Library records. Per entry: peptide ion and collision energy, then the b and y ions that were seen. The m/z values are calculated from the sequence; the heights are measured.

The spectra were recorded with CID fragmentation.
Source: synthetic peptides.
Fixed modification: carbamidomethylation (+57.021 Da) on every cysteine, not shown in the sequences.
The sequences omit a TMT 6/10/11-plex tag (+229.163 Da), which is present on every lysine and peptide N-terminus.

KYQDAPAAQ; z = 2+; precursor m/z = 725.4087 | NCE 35
```
(218.114 2) y2
(386.203 11) y4
(457.241 12) y5
(497.292 85) b4 2+
(532.811 27) b5 2+
(572.267 2) y6
(581.337 14) b6 2+
(587.428 6) b1
(616.856 40) b7 2+
(652.374 100) b8 2+
(700.326 3) y7
(750.491 2) b2
(863.389 1) y8
(878.550 3) b3
(993.577 29) b4
(1064.614 25) b5
(1232.704 2) b7
(1303.741 3) b8
```

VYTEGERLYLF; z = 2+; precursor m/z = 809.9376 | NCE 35
```
(279.170 4) y2
(329.239 24) b1
(492.302 17) b2
(513.766 2) y8 2+
(532.782 29) b7 2+
(564.290 2) y9 2+
(589.324 11) b8 2+
(593.350 10) b3
(645.822 11) y10 2+
(670.856 76) b9 2+
(711.419 29) y5
(722.392 43) b4
(727.398 100) b10 2+
(779.414 14) b5
(840.461 3) y6
(897.483 53) y7
(908.456 29) b6
(1026.526 12) y8
(1064.557 3) b7
(1127.573 23) y9
(1177.641 3) b8
(1290.636 64) y10
(1340.705 6) b9
(1453.789 1) b10
```

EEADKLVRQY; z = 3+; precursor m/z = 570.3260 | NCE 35
```
(182.081 1) y1
(310.140 1) y2
(359.213 3) b1
(466.241 3) y3
(488.255 11) b2
(516.292 100) b5 2+
(518.329 56) y6 2+
(559.292 8) b3
(572.834 5) b6 2+
(611.361 16) y8 2+
(622.369 20) b7 2+
(674.319 39) b4
(675.883 14) y9 2+
(678.393 3) y5
(700.419 7) b8 2+
```

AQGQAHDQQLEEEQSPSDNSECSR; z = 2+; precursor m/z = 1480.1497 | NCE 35
```
(429.266 6) b2
(486.287 2) b3
(551.224 1) y4
(614.346 14) b4
(638.256 1) y5
(685.383 21) b5
(752.299 100) y6
(762.797 1) y13 2+
(822.442 21) b6
(867.326 3) y7
(937.469 80) b7
(1051.411 51) y9
(1065.527 8) b8
(1138.443 33) y10
(1193.586 18) b9
(1266.501 20) y11
(1306.670 18) b10
(1393.094 11) b23 2+
(1395.544 18) y12
(1435.713 26) b11
(1524.587 27) y13
(1564.755 25) b12
(1653.629 9) y14
(1693.798 16) b13
(1766.713 16) y15
(1821.856 10) b14
(1894.772 4) y16
(1908.889 11) b15
```

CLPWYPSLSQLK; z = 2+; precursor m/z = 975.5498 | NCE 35
```
(376.276 11) y1
(390.201 30) b1
(489.360 8) y2
(501.313 1) y7 2+
(503.285 40) b2
(582.845 2) y8 2+
(600.338 5) b3
(617.418 5) y3
(704.450 15) y4
(724.411 3) y10 2+
(780.953 4) y11 2+
(786.417 26) b4
(817.534 5) y5
(904.567 6) y6
(949.480 49) b5
(1001.619 100) y7
(1133.565 2) b7
(1164.683 24) y8
(1246.649 4) b8
(1333.681 3) b9
(1350.762 6) y9
(1447.815 80) y10
(1461.740 2) b10
(1560.899 8) y11
(1574.824 6) b11
```